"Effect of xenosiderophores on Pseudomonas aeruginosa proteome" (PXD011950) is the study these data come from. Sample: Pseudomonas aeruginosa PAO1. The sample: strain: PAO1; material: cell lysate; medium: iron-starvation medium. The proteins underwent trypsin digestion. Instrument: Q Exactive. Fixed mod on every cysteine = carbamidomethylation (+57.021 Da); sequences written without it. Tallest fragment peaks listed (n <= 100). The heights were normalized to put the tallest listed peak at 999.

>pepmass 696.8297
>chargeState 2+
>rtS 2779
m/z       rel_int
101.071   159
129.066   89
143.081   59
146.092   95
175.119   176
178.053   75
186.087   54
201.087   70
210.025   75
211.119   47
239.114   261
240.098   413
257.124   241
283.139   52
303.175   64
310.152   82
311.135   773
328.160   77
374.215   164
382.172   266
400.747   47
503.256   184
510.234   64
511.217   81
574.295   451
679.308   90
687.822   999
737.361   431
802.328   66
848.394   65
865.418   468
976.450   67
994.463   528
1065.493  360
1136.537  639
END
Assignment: QQAAEQYAEAQR
Confidence: 99%
Other contenders: nothing close
PTMs: none; Elemental formula: C57H89N19O22; Calculated monoisotopic mass: 1391.6430 Da; Mass error: +1.4 ppm; Stretches of unproven order: none
Ion assignments:
| m/z | ion |
|---|---|
| 101.071 | a1 |
| 143.081 | internal AA |
| 175.119 | y1 |
| 201.087 | internal AE |
| 239.114 | b2-18 |
| 240.098 | b2-17 |
| 257.124 | b2 |
| 303.175 | y2 |
| 310.152 | b3-18 |
| 311.135 | b3-17 |
| 328.160 | b3 |
| 374.215 | y3 |
| 382.172 | b4-17 |
| 503.256 | y4 |
| 510.234 | b5-18 |
| 511.217 | b5-17 |
| 574.295 | y5 |
| 687.822 | parent-18^2 |
| 737.361 | y6 |
| 802.328 | b7-17 |
| 848.394 | y7-17 |
| 865.418 | y7 |
| 976.450 | y8-18 |
| 994.463 | y8 |
| 1065.493 | y9 |
| 1136.537 | y10 |